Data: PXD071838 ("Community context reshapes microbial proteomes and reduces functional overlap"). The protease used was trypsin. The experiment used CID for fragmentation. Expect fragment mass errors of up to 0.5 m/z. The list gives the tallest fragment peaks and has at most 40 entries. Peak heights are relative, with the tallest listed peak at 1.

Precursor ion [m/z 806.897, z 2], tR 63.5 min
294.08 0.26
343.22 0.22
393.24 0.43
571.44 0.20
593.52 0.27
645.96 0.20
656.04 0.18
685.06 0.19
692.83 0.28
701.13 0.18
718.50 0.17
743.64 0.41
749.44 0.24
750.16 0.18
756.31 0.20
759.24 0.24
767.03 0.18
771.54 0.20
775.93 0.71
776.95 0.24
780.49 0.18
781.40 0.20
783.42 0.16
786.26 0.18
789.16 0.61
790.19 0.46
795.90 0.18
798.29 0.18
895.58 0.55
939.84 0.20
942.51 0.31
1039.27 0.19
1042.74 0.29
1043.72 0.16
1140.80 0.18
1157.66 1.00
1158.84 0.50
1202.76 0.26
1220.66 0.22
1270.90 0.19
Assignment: DLNIDFSNTTVVM[Oxidation]K
How sure: 0.99
Modifications: oxidation on M13; Formula: C69H113N17O25S; Calculated monoisotopic mass: 1611.7814 Da; Matched intensity: 45%; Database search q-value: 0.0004; Taxon: Butyrivibrio fibrisolvens; Order not shown by the fragments: L2-N3, S7-T9, T10-V11, M13-K14
Interpreted peaks:
294.08,y2
343.22,b3
393.24,y3
571.44,b5
593.52,y5
718.50,b6
749.44,y13²⁺
798.29,precursor-H2O²⁺
895.58,y8
1042.74,y9
1043.72,y9 isotope
1157.66,y10
1158.84,y10 isotope
1202.76,b11-H2O
1220.66,b11
1270.90,y11